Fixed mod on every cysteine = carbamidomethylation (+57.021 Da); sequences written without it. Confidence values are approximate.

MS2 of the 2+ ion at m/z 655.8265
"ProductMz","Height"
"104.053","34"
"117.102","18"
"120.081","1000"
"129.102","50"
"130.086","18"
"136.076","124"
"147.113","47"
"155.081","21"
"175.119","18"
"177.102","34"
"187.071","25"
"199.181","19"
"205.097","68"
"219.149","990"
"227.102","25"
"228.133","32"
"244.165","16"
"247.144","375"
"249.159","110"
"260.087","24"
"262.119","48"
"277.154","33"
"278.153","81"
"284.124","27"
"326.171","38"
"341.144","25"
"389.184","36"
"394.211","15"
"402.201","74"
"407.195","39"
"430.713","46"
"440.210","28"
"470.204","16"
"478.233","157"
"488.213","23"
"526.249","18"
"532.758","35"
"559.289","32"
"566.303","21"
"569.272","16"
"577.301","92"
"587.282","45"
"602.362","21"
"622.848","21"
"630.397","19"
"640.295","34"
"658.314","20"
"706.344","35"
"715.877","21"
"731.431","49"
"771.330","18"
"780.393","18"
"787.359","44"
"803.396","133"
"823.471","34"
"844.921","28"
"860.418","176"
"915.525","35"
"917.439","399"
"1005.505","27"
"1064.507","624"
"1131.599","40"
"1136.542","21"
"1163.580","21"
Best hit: FVFGGPEVAEMK (0.99)
Modified residues: none | Formula: C61H91N13O17S | Calculated monoisotopic mass: 1309.6377 Da | Mass error: +0.6 ppm | Explained intensity: 83% | Bonds covered: 11 of 11 | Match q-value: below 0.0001 | Protein match: FAD-binding FR-type domain-containing protein (PA2033, Q9I282) | Protein positions: 26-37
Matched peaks:
104.053 → imm(M)
120.081 → imm(F)
129.102 → y1-H2O
130.086 → y1-NH3
147.113 → y1
155.081 → internal-GP
177.102 → internal-FG-CO
205.097 → internal-FG
219.149 → a2
227.102 → internal-PE
247.144 → b2
262.119 → internal-FGG
278.153 → y2
284.124 → internal-GPE
326.171 → internal-PEV
341.144 → internal-GGPE
389.184 → y3-H2O
394.211 → b3
402.201 → y7^2
407.195 → y3
430.713 → y8^2
478.233 → y4
526.249 → internal-PEVAE
532.758 → y10^2
559.289 → y5-H2O
577.301 → y5
706.344 → y6
803.396 → y7
860.418 → y8
917.439 → y9
1064.507 → y10
1163.580 → y11

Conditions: Organism of origin: Pseudomonas aeruginosa PAO1. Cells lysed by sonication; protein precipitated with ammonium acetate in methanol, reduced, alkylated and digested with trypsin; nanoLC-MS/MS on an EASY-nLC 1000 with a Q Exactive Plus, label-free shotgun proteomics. Protease for the digest: trypsin.